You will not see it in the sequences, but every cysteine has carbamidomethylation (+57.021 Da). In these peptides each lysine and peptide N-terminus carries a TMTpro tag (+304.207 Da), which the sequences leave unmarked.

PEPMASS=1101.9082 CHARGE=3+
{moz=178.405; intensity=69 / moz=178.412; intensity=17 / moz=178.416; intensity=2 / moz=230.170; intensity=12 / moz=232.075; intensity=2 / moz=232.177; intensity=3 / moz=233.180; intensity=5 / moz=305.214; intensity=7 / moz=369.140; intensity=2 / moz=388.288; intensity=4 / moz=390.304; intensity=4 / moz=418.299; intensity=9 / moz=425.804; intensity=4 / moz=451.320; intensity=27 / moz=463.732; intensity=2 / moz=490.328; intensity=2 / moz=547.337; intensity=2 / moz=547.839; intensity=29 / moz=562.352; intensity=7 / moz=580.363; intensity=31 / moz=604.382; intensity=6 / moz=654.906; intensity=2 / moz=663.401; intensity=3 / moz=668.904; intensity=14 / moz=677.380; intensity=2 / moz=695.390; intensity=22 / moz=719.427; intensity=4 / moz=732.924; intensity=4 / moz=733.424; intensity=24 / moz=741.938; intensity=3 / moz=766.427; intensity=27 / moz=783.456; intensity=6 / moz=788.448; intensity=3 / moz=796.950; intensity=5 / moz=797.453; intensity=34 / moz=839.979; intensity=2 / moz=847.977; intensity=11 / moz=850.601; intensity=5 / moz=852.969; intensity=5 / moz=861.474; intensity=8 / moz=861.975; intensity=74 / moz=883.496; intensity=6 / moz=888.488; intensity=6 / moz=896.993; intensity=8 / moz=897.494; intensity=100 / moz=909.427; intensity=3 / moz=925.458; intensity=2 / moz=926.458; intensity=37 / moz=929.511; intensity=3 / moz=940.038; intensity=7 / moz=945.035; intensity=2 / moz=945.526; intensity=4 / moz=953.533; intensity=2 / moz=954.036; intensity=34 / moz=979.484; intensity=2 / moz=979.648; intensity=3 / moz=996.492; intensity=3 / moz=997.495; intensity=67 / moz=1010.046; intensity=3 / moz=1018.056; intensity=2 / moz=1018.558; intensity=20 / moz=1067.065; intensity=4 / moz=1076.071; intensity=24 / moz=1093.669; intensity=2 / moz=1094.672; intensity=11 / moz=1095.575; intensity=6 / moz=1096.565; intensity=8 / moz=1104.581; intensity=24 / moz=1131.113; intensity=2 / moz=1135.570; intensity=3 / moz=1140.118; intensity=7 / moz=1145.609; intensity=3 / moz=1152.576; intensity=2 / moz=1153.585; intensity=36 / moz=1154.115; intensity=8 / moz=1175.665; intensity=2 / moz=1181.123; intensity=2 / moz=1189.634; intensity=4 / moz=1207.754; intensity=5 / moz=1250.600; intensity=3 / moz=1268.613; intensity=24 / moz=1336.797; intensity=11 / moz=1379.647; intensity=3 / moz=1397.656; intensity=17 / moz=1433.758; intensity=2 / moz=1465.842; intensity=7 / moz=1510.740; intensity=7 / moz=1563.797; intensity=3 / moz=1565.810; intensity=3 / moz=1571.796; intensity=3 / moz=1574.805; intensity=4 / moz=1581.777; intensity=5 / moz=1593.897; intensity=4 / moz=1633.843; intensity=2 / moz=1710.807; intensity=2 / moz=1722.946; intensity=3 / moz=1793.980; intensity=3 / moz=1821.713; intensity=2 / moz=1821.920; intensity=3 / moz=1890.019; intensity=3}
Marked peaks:
y1	451.32
y2	580.36
y3	695.39
y4	766.43
y5	926.46
y5(2+)	463.73
y6	997.50
y7	1096.57
y8	1153.59
y9	1268.61
y10	1397.66
y11	1510.74
y12	1581.78
y13	1710.81
b1	418.30
b2	850.60
b2(2+)	425.80
b3	979.65
b3(2+)	490.33
b4	1094.67
b4(2+)	547.84
b5	1207.75
b5(2+)	604.38
b6	1336.80
b6(2+)	668.90
b7	1465.84
b7(2+)	733.42
b8	1593.90
b8(2+)	797.45
b9	1722.95
b9(2+)	861.98
b10	1793.98
b10(2+)	897.49
b11(2+)	954.04
b12(2+)	1018.56
b13(2+)	1076.07
b14(2+)	1104.58
b15(2+)	1154.12
b16(2+)	1189.63
y2-H2O	562.35
y3-H2O	677.38
y5-NH3	909.43
y6-H2O	979.48
y8-H2O	1135.57
y9-H2O	1250.60
y10-H2O	1379.65
b8-H2O(2+)	788.45
b9-H2O(2+)	852.97
b10-H2O(2+)	888.49
b11-H2O(2+)	945.04
b11-NH3(2+)	945.53
b12-NH3(2+)	1010.05
b13-H2O(2+)	1067.07
b14-H2O(2+)	1095.58
b15-NH3(2+)	1145.61
b16-NH3(2+)	1181.12
a1	390.30
int(AC)	232.08
tag ion	305.21
First choice: IKEDLEEQEALEDGVACADEK, secure
Modified residues: only the fixed ones; Chemical formula: C122[13C]21H234N28[15N]6O51S; Precursor mass error: +0.5 ppm; Share of listed intensity explained: 78%; Bond coverage: 20 of 20; Protein: Small subunit processome component 20 homolog (UTP20, O75691); Residues: 2578-2598; Organism: Homo sapiens; Order not shown by the fragments: none

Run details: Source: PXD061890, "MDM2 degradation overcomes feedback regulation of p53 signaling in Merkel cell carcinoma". The analysed material came from Homo sapiens. The peptides result from digestion with trypsin. These are HCD spectra acquired on Orbitrap Fusion Lumos.